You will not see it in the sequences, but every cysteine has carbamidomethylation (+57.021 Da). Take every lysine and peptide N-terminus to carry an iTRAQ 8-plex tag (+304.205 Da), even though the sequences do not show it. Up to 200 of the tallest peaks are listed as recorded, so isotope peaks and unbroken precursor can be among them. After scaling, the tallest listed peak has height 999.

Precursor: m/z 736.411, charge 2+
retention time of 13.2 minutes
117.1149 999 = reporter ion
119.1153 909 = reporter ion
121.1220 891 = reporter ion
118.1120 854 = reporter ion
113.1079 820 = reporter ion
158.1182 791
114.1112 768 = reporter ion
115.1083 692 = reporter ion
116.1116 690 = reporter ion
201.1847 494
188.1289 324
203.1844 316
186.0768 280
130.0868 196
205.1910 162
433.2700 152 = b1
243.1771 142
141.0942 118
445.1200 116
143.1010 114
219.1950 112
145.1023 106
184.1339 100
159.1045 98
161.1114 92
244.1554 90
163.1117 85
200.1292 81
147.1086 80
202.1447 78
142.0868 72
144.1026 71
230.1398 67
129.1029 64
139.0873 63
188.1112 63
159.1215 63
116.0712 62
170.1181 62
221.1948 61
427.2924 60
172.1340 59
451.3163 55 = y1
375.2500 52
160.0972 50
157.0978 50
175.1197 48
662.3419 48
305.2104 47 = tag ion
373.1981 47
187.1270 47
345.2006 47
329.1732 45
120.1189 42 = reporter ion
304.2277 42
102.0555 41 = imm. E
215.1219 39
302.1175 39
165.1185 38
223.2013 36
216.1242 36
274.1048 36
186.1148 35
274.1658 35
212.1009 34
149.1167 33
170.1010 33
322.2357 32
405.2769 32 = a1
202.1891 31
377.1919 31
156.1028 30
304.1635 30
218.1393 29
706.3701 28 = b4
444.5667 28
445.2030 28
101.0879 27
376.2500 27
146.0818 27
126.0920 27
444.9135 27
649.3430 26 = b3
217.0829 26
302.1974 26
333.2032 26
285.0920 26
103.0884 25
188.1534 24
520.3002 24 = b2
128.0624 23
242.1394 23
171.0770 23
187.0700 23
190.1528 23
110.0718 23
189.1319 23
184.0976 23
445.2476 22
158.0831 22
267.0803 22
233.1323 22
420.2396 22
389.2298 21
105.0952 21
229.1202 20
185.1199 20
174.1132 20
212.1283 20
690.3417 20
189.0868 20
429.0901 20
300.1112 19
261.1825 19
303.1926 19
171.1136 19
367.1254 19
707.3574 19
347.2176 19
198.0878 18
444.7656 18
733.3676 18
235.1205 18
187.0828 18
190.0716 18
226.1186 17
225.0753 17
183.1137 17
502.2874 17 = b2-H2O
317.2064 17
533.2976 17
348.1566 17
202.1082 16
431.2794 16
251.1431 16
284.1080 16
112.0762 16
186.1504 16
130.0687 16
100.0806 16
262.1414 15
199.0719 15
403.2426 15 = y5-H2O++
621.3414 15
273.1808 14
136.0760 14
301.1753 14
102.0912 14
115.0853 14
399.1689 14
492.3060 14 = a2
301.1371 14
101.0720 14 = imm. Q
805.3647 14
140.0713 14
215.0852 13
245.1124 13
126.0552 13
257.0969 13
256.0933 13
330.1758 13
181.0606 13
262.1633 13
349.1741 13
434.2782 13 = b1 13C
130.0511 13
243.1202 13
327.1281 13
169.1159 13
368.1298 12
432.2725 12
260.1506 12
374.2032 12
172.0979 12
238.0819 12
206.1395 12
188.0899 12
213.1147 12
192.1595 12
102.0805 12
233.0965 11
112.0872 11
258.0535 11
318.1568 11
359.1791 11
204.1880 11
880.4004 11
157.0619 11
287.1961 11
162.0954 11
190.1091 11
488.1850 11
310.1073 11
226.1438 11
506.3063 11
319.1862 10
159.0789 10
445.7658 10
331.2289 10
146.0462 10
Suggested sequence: QSEGLSDK
Match probability: 90%
Mods: only the fixed ones
Calculated mass: 1470.8139 Da
Share of listed intensity explained: 48%
Backbone bonds with an ion: 5 of 7
Observed mass: 1470.807 Da

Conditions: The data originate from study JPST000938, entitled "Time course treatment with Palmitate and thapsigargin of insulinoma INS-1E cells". The analysed material came from Rattus rattus. Sample conditions: material: INS-1E insulinoma cells; strain: INS-1E. The protease here was trypsin. Tandem mass spectra were obtained on LTQ Orbitrap Velos by means of HCD fragmentation.